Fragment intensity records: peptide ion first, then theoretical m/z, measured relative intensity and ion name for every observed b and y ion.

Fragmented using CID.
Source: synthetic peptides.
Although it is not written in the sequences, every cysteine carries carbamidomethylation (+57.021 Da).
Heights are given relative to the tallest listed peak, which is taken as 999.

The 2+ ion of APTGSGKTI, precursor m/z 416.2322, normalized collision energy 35
<pre>
- (132.102,36) y(1)
- (169.097,178) b(2)
- (233.150,119) y(2)
- (270.145,95) b(3)
- (300.161,24) b(7) 2+
- (327.166,48) b(4)
- (332.187,214) y(7) 2+
- (350.685,48) b(8) 2+
- (361.245,12) y(3)
- (380.714,999) y(8) 2+
- (471.220,12) b(6)
- (505.298,131) y(5)
- (562.320,297) y(6)
- (599.315,214) b(7)
- (663.367,476) y(7)
- (700.362,95) b(8)
- (760.420,12) y(8)
</pre>

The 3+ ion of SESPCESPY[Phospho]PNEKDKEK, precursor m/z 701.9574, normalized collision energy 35
<pre>
- (217.082,50) b(2)
- (304.114,80) b(3)
- (404.250,20) y(3)
- (494.259,30) y(8) 2+
- (561.197,20) b(5)
- (615.774,10) y(9) 2+
- (690.240,150) b(6)
- (707.816,20) y(11) 2+
- (772.337,50) y(12) 2+
- (777.272,20) b(7)
- (850.811,10) b(14) 2+
- (852.353,130) y(13) 2+
- (900.879,999) y(14) 2+
- (944.395,739) y(15) 2+
- (987.511,20) y(8)
</pre>

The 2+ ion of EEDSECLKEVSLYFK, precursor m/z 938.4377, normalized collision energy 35
<pre>
- (294.181,105) y(2)
- (443.239,53) y(7) 2+
- (457.245,184) y(3)
- (570.329,79) y(4)
- (590.194,26) b(5)
- (643.844,105) y(10) 2+
- (657.361,368) y(5)
- (708.366,53) y(11) 2+
- (750.225,26) b(6)
- (751.882,999) y(12) 2+
- (756.429,237) y(6)
- (791.851,26) b(13) 2+
- (809.395,657) y(13) 2+
- (863.309,131) b(7)
- (865.385,79) b(14) 2+
- (873.916,263) y(14) 2+
- (885.472,473) y(7)
- (991.404,53) b(8)
- (1013.567,368) y(8)
- (1120.446,131) b(9)
- (1126.651,184) y(9)
- (1219.515,210) b(10)
- (1286.681,237) y(10)
- (1306.547,53) b(11)
- (1415.724,79) y(11)
- (1419.631,105) b(12)
- (1582.694,105) b(13)
- (1617.783,26) y(13)
- (1729.763,53) b(14)
</pre>

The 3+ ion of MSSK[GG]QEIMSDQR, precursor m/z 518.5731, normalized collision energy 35
<pre>
- (175.119,20) y(1)
- (219.080,70) b(2)
- (253.122,20) y(4) 2+
- (303.178,310) y(2)
- (318.642,110) y(5) 2+
- (338.658,30) b(5) 2+
- (375.184,110) y(6) 2+
- (403.179,100) b(6) 2+
- (418.204,140) y(3)
- (439.705,60) y(7) 2+
- (459.721,709) b(7) 2+
- (503.735,70) y(8) 2+
- (505.237,769) y(4)
- (525.241,50) b(8) 2+
- (548.250,30) b(4)
- (568.757,50) b(9) 2+
- (624.804,40) y(9) 2+
- (626.271,150) b(10) 2+
- (636.277,999) y(5)
- (668.320,330) y(10) 2+
- (676.308,80) b(5)
- (690.300,150) b(11) 2+
- (711.836,549) y(11) 2+
- (749.361,100) y(6)
- (805.351,170) b(6)
- (878.404,30) y(7)
- (918.435,120) b(7)
</pre>

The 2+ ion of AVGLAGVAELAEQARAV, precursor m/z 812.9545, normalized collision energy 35
<pre>
- (341.218,10) b(4)
- (345.224,100) y(3)
- (412.255,40) b(5)
- (416.262,90) y(4)
- (469.277,40) b(6)
- (544.320,100) y(5)
- (568.345,100) b(7)
- (639.382,60) b(8)
- (673.363,220) y(6)
- (699.391,10) y(14) 2+
- (718.896,999) b(15) 2+
- (727.902,30) y(15) 2+
- (744.400,180) y(7)
- (754.415,649) b(16) 2+
- (768.425,70) b(9)
- (857.484,90) y(8)
- (881.509,140) b(10)
- (952.546,170) b(11)
- (986.527,120) y(9)
- (1057.564,230) y(10)
- (1081.589,90) b(12)
- (1156.632,30) y(11)
- (1209.647,100) b(13)
- (1213.654,110) y(12)
- (1280.684,160) b(14)
- (1284.691,60) y(13)
</pre>

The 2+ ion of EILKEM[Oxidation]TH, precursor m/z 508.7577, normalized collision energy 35
<pre>
- (156.077,285) y(1)
- (242.660,143) b(4) 2+
- (243.134,428) b(2)
- (331.152,143) y(5) 2+
- (387.694,999) y(6) 2+
- (404.160,285) y(3)
- (444.236,571) y(7) 2+
- (533.202,571) y(4)
- (661.297,714) y(5)
- (774.381,999) y(6)
- (861.439,285) b(7)
</pre>

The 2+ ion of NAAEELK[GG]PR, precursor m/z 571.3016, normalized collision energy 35
<pre>
- (175.119,60) y(1)
- (186.087,170) b(2)
- (257.124,160) b(3)
- (272.172,999) y(2)
- (378.722,30) y(5) 2+
- (386.167,180) b(4)
- (435.719,220) b(7) 2+
- (443.243,70) y(6) 2+
- (478.762,360) y(7) 2+
- (484.246,20) b(8) 2+
- (514.310,989) y(3)
- (515.210,430) b(5)
- (627.394,390) y(4)
- (628.294,350) b(6)
- (756.436,420) y(5)
- (870.432,819) b(7)
- (885.479,579) y(6)
- (956.516,310) y(7)
- (967.484,20) b(8)
</pre>

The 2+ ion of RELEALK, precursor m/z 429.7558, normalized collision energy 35
<pre>
- (147.113,240) y(1)
- (260.197,90) y(2)
- (286.151,20) b(2)
- (331.234,300) y(3)
- (351.705,20) y(6) 2+
- (399.235,40) b(3)
- (460.277,10) y(4)
- (528.278,450) b(4)
- (573.361,30) y(5)
- (599.315,519) b(5)
- (702.403,20) y(6)
- (712.399,999) b(6)
</pre>

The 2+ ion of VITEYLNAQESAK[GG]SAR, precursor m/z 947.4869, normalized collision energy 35
<pre>
- (314.207,20) b(3)
- (333.188,350) y(3)
- (443.250,60) b(4)
- (575.326,360) y(4)
- (588.292,190) y(10) 2+
- (606.313,250) b(5)
- (644.834,40) y(11) 2+
- (646.363,290) y(5)
- (719.397,180) b(6)
- (726.365,80) y(12) 2+
- (733.395,639) y(6)
- (781.396,50) b(13) 2+
- (790.887,210) y(13) 2+
- (824.912,80) b(14) 2+
- (833.440,170) b(7)
- (841.411,559) y(14) 2+
- (860.431,30) b(15) 2+
- (862.438,619) y(7)
- (897.953,40) y(15) 2+
- (904.477,370) b(8)
- (990.496,649) y(8)
- (1032.536,100) b(9)
- (1061.533,450) y(9)
- (1161.579,140) b(10)
- (1175.576,999) y(10)
- (1248.611,90) b(11)
- (1288.660,500) y(11)
- (1319.648,50) b(12)
- (1451.724,200) y(12)
- (1561.786,200) b(13)
- (1580.766,40) y(13)
- (1648.818,60) b(14)
- (1681.814,50) y(14)
- (1719.855,100) b(15)
</pre>

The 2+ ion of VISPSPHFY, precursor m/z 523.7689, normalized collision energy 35
<pre>
- (182.081,130) y(1)
- (213.160,280) b(2)
- (282.134,10) y(4) 2+
- (300.192,190) b(3)
- (329.150,50) y(2)
- (374.177,90) y(6) 2+
- (417.693,420) y(7) 2+
- (433.232,50) b(8) 2+
- (466.208,40) y(3)
- (474.235,30) y(8) 2+
- (484.277,20) b(5)
- (563.261,40) y(4)
- (650.293,30) y(5)
- (718.388,20) b(7)
- (747.346,350) y(6)
- (834.378,999) y(7)
- (865.457,110) b(8)
</pre>

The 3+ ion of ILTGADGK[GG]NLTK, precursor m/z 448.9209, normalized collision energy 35
<pre>
- (147.113,20) y(1)
- (227.175,160) b(2)
- (248.160,30) y(2)
- (328.223,10) b(3)
- (359.216,10) y(5) 2+
- (361.245,10) y(3)
- (387.727,130) y(6) 2+
- (475.287,30) y(4)
- (480.759,20) y(8) 2+
- (509.270,40) y(9) 2+
- (559.794,999) y(10) 2+
- (571.309,10) b(6)
- (599.825,20) b(11) 2+
- (616.336,130) y(11) 2+
- (774.447,10) y(6)
</pre>